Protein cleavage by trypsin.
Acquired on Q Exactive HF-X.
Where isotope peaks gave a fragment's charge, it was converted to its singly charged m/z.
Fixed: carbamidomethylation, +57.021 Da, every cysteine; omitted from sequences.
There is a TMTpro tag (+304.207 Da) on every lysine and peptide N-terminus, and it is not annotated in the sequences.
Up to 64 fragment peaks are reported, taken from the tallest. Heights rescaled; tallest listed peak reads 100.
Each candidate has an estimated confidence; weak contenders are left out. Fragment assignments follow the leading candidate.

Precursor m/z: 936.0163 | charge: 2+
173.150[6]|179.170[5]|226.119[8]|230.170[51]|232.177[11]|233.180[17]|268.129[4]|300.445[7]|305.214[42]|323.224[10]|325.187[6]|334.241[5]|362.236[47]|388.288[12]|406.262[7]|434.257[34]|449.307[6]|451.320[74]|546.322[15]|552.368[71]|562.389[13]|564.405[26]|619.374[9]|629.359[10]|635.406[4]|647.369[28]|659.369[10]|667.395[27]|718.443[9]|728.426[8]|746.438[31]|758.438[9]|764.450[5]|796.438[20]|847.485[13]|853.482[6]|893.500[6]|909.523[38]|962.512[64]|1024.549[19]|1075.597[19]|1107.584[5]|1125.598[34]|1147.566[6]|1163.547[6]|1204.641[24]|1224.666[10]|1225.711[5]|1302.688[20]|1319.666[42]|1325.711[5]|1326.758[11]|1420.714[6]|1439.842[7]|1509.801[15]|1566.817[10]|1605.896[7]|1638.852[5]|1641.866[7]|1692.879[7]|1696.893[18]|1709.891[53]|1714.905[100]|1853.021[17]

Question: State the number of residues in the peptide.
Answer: It has 12 residues.

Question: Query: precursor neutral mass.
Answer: 1870.018 Da, from (m/z − 1.00728) × 2.

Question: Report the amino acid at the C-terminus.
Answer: Lysine, written K.

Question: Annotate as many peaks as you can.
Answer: 451.320 [y1 +K] | 552.368 [y2 +T] | 667.395 [y3 +D] | 796.438 [y4 +E] | 909.523 [y5 +L] | 1024.549 [y6 +D] | 1125.598 [y7 +T] | 1224.666 [y8 +V] | 1325.711 [y9 +T] | 1509.801 [y11 +PS] | 362.236 [b1 +G] | 546.322 [b3 +PS] | 647.369 [b4 +T] | 746.438 [b5 +V] | 847.485 [b6 +T] | 962.512 [b7 +D] | 1075.597 [b8 +L] | 1204.641 [b9 +E] | 1319.666 [b10 +D] | 1420.714 [b11 +T] | 1107.584 [y7-H2O] | 629.359 [b4-H2O] | 728.426 [b5-H2O] | 334.241 [a1] | 619.374 [a4] | 718.443 [a5] | 305.214 [whole tag]

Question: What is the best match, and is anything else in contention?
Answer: GPSTVTDLEDTK, 0.99